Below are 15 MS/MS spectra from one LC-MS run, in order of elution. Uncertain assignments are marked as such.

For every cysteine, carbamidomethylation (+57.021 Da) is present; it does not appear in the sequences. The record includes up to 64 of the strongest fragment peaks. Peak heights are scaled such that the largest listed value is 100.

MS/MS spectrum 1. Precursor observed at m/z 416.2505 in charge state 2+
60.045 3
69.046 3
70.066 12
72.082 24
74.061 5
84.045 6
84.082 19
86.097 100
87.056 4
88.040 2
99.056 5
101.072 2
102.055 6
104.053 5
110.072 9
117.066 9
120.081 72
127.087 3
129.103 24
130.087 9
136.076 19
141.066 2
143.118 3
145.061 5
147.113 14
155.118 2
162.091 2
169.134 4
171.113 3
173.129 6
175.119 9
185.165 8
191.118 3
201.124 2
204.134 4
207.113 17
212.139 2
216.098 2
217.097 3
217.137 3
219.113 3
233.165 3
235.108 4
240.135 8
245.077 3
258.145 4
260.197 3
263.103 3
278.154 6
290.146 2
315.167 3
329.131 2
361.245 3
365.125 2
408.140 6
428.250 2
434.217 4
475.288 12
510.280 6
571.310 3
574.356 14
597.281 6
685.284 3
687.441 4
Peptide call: GSLVNTLK, probable
Modified residues: none | Elemental formula: C36H66N10O12 | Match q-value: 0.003 | Species: Dicentrarchus labrax
Fragment annotation: Imm-S 60.045, Imm-V 72.082, Imm-T 74.061, Imm-K-NH3 84.082, Imm-L/I 86.097, Imm-N 87.056, a2 117.066, y1-H2O 129.103, y1-NH3 130.087, b2 145.061, y1 147.113, b3-H2O 240.135, b3 258.145, y2 260.197, internal VNT 315.167, y3 361.245, internal LVNT 428.250, y4 475.288, y5 574.356, y6 687.441

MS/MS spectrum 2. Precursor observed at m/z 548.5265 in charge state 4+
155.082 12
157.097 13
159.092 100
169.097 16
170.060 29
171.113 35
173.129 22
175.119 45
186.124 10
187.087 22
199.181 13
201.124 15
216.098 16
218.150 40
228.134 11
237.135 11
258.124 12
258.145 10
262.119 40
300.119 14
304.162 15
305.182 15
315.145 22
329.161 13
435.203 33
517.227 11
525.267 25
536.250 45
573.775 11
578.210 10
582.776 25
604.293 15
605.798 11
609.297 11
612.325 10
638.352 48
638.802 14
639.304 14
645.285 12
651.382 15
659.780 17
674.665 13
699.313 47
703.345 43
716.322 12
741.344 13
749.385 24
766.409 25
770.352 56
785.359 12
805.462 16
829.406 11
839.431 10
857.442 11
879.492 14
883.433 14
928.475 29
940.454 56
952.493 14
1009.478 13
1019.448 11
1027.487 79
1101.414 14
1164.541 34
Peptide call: no peptide assigned

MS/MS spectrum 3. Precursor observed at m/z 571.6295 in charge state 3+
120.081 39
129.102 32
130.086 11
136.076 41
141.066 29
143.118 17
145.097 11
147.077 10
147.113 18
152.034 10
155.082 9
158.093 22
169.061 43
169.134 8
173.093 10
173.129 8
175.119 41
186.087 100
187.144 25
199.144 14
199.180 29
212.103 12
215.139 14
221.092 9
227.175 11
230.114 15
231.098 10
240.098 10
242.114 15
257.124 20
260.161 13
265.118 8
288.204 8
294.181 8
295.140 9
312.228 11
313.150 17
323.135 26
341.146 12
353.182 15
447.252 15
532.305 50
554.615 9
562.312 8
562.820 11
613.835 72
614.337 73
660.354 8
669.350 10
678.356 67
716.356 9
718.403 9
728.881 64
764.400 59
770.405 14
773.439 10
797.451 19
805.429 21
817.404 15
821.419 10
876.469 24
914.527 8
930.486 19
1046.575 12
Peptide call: none found

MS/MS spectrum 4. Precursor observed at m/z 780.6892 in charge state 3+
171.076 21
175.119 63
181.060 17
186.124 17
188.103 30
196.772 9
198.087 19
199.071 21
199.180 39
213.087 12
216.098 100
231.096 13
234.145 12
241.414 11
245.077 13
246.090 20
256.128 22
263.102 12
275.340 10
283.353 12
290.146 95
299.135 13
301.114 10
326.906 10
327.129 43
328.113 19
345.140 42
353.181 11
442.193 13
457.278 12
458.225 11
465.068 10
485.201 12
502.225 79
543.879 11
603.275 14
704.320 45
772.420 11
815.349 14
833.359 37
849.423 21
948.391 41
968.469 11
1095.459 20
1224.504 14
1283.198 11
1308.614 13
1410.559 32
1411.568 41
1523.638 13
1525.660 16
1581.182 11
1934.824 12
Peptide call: no confident match

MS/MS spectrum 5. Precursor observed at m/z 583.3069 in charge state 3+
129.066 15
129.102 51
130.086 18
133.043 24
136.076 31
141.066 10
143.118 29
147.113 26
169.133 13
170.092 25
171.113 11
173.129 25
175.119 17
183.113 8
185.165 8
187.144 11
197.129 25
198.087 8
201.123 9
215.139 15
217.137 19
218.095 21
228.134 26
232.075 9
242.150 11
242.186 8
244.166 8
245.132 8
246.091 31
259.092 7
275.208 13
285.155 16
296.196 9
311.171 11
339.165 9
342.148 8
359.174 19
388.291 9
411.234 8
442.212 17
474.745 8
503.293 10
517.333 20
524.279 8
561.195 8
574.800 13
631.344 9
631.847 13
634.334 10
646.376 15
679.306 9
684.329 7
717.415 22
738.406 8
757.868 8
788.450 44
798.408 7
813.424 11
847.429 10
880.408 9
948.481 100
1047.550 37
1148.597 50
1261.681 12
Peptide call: no reliable match

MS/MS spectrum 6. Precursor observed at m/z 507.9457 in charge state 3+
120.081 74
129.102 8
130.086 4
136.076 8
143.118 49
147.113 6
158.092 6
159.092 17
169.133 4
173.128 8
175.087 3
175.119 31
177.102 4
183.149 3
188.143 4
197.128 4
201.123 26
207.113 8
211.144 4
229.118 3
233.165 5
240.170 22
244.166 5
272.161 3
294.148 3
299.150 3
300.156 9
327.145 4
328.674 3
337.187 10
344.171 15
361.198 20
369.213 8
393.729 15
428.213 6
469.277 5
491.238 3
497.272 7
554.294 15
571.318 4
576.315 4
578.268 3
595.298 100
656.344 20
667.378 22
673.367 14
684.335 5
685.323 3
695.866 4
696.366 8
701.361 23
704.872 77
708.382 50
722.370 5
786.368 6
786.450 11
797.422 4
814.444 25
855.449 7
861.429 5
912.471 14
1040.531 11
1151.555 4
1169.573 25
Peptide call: no reliable match

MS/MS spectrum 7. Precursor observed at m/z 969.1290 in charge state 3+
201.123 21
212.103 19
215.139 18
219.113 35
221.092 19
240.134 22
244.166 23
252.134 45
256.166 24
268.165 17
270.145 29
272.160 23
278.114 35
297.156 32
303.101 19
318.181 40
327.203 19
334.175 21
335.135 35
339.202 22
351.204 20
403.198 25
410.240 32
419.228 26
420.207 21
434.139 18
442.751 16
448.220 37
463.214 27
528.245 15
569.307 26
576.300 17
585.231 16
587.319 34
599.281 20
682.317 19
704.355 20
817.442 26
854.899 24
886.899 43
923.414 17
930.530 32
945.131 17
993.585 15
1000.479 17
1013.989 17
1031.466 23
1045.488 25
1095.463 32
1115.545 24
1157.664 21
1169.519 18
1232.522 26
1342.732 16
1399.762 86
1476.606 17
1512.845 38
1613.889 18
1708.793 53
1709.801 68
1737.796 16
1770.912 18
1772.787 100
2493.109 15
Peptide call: not identified

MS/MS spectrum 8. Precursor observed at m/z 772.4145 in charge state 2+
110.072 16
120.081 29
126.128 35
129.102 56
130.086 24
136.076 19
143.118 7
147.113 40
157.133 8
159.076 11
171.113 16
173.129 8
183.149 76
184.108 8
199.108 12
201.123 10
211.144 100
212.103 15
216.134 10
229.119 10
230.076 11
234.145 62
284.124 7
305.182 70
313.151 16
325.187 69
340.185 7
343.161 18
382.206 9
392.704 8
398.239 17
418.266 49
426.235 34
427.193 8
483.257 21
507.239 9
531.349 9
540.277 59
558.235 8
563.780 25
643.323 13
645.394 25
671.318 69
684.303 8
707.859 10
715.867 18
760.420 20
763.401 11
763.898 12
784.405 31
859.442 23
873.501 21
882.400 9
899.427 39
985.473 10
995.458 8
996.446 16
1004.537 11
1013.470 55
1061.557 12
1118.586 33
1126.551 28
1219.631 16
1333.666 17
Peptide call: unknown

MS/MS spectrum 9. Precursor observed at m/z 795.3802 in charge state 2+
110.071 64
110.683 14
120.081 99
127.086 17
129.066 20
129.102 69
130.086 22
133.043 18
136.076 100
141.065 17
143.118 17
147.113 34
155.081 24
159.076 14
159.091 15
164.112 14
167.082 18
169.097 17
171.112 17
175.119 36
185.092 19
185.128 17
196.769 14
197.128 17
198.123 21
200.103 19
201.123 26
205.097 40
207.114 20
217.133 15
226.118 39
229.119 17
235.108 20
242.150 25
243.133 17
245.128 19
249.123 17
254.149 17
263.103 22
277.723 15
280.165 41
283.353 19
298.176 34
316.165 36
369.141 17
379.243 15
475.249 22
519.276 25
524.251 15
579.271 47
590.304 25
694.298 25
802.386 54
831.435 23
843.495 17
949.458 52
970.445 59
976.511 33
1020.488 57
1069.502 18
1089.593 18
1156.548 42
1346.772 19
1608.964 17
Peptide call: none found

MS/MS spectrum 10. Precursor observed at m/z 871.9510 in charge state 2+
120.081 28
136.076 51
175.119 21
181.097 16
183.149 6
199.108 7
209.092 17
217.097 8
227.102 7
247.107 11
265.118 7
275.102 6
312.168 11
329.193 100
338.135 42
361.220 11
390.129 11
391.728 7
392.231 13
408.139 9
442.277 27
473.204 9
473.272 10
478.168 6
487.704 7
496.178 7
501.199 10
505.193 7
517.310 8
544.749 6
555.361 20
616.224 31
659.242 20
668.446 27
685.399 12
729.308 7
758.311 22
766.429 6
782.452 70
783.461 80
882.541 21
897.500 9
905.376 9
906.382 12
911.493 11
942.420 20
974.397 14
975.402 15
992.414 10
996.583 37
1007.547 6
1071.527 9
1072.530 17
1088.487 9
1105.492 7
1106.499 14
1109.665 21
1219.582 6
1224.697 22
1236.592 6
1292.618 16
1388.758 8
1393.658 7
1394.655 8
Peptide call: unknown
Some peaks fit a peptide that may have been co-isolated: HGGEDYVFSLLTGYCEPPAGVSVR, 3+, precursor 870.75. Ions: y1 175.119, y3 361.220, b5 496.178, y5 517.310, b6 659.242, y7 685.399, b7 758.311, y8 782.452, b8 905.376, y9 911.493, b9 992.414, y10 1071.527, b10 1105.492

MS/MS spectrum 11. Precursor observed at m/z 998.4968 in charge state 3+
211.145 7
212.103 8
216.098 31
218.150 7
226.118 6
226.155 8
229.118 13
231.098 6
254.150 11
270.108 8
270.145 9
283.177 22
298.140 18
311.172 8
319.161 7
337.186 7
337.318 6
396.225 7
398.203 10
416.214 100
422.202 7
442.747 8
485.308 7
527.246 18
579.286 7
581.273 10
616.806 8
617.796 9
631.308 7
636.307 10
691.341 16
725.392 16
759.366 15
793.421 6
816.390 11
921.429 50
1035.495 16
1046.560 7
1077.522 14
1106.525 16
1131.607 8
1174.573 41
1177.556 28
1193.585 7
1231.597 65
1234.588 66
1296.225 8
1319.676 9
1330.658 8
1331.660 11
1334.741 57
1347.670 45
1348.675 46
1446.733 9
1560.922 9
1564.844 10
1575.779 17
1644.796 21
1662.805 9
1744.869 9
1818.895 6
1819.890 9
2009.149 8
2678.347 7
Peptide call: none found

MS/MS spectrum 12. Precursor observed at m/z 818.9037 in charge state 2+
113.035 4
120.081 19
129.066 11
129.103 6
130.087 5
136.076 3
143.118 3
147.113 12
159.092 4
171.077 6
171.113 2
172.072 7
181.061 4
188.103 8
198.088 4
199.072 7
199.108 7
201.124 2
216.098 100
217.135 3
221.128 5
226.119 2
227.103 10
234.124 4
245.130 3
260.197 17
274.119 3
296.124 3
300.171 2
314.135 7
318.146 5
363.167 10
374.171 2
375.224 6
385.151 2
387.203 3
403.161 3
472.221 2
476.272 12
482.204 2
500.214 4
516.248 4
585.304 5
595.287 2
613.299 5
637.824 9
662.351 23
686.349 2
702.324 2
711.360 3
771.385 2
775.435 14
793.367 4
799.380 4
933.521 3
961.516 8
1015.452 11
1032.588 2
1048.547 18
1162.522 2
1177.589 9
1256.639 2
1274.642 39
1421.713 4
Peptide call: not identified

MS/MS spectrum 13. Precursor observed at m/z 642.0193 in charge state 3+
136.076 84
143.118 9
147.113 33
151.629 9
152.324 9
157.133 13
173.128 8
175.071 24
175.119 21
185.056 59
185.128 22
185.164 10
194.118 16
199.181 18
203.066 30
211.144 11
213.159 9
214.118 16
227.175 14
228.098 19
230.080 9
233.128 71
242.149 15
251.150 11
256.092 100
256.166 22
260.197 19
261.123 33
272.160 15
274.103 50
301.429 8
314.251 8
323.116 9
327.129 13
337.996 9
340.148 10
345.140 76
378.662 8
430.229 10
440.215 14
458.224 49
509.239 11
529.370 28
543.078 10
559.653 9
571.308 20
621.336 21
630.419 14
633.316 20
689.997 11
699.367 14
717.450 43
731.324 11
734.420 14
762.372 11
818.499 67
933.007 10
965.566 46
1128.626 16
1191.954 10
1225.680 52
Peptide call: no confident match

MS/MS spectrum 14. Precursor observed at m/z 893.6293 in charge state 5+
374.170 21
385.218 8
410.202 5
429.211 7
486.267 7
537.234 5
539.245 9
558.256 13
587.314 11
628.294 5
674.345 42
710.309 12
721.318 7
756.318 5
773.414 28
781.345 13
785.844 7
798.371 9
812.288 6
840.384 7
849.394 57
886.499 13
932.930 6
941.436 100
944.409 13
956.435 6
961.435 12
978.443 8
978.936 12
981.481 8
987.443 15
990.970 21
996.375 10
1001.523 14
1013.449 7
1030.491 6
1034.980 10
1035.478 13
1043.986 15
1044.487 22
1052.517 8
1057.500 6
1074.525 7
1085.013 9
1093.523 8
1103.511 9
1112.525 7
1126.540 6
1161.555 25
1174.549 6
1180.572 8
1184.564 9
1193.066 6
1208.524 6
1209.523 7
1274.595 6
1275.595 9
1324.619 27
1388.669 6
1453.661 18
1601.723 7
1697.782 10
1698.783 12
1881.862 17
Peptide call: no reliable match

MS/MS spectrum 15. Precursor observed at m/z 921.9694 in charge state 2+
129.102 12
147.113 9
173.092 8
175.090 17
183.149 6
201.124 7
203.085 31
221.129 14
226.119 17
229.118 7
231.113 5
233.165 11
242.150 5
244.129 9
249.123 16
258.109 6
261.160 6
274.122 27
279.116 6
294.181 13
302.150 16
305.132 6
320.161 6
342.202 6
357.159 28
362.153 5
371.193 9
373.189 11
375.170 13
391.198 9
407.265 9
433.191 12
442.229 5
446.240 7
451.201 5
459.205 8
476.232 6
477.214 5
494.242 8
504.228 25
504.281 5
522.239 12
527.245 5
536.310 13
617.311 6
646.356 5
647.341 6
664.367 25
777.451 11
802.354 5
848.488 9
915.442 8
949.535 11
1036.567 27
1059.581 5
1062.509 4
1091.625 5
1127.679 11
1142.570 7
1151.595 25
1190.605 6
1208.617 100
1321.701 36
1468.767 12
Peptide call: unidentified

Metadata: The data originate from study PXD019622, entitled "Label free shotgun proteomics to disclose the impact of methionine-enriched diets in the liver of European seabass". Source organism: Dicentrarchus labrax. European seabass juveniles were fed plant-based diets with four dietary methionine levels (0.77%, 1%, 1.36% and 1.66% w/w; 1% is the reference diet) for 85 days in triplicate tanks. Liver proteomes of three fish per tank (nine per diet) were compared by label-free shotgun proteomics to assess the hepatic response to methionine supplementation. The proteins had been digested by trypsin. Analysis was carried out on Q Exactive.